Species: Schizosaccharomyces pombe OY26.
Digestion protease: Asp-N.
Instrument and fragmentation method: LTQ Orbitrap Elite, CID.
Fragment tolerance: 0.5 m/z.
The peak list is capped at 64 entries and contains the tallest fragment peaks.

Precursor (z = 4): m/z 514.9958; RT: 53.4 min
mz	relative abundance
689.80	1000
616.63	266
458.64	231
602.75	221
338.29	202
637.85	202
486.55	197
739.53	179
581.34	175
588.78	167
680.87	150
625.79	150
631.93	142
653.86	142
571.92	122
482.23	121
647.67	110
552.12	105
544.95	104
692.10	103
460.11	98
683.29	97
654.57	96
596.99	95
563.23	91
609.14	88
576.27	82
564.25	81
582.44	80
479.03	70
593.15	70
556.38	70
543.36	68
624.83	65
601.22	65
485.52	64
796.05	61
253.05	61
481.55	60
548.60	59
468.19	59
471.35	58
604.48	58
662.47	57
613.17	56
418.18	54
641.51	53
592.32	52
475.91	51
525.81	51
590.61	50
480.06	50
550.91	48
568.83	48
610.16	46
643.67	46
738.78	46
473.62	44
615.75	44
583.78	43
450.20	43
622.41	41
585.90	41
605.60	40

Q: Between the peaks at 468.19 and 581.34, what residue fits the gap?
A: The interval measures 113.15 and matches leucine or isoleucine (L/I), residue mass 113.08.

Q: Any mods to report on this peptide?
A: None to report.

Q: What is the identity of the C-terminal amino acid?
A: Glutamate, written E.

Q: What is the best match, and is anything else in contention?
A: DHTNLVAMTRNEARYHE
Estimated confidence: 99%
Could also be: n/a

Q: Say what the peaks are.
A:
| m/z | ion |
|---|---|
| 689.80 | y11(2+) |
| 338.29 | y5(2+) |
| 581.34 | b5 |
| 588.78 | y9(2+) |
| 653.86 | y10(2+) |
| 692.10 | b12(2+) |
| 460.11 | y11(3+) or y7(2+) |
| 582.44 | b5 13C |
| 253.05 | b2 |
| 468.19 | b4 |
| 450.20 | b4-H2O |